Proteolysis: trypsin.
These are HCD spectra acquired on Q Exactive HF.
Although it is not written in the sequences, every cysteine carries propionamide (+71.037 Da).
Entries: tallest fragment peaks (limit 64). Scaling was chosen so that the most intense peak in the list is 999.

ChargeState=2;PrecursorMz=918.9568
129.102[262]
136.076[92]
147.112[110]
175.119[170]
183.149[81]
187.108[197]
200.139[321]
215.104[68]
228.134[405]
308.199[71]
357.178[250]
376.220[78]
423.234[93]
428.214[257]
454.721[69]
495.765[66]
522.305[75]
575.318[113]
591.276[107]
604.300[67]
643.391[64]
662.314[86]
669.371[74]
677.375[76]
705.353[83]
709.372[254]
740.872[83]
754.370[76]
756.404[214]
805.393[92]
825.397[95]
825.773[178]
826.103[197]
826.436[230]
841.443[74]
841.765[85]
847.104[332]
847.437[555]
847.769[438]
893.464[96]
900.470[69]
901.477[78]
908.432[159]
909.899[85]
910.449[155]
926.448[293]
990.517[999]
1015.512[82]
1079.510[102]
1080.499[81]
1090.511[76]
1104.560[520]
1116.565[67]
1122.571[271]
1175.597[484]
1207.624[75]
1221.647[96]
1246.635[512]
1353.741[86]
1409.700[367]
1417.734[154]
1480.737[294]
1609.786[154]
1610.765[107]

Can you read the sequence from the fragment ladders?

Precursor (2+) at m/z 918.9568: neutral mass 1835.899 Da.

y series, C-terminal end first, starting from the mass of water plus a proton (19.018):
y1 175.119: +156.101 = R
y3 423.234: +248.115 = perhaps F + T (order unknown)
y4 522.305: +99.071 = V
y5 669.371: +147.066 = F
y6 756.404: +87.033 = S
y7 893.464: +137.060 = H
y8 990.517: +97.053 = P
y9 1104.560: +114.043 = N
y10 1175.597: +71.037 = A
y11 1246.635: +71.038 = A
y12 1409.700: +163.065 = Y
y13 1480.737: +71.037 = A
y14 1609.786: +129.049 = E
Gap from the last y ion to MH+: 227.12 = perhaps A + R, or L/I + N, or Q + V (order unknown)

b-ion ladder, read starting at the N-terminus, from a single proton (1.007):
b2 228.134: +227.127 = perhaps A + R, or L/I + N, or Q + V (order unknown)
b3 357.178: +129.044 = E
b4 428.214: +71.036 = A
b5 591.276: +163.062 = Y
b6 662.314: +71.038 = A

So far the sequence reads [227.127]EAYAANPHSFV[248.115]R, with masses in place of the unread parts.

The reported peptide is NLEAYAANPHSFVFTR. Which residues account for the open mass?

The gap of 227.127 is NL, calculated 227.127.
The gap of 248.115 is FT, calculated 248.116.
Total: 1835.895 Da calculated, 1835.899 Da from the precursor.

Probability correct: 99%
What each peak is: 990.517 (y8) | 1104.560 (y9) | 1246.635 (y11) | 1175.597 (y10) | 228.134 (b2) | 1409.700 (y12) | 200.139 (a2) | 1480.737 (y13) | 428.214 (b4) | 357.178 (b3) | 756.404 (y6) | 175.119 (y1) | 910.449 (prec-NH3^2+) | 1609.786 (y14) | 591.276 (b5) | 893.464 (y7) | 423.234 (y3) | 805.393 (y14^2+) | 136.076 (imm Y) | 662.314 (b6) | 705.353 (y12^2+) | 740.872 (y13^2+) | 522.305 (y4) | 669.371 (y5) | 495.765 (y8^2+)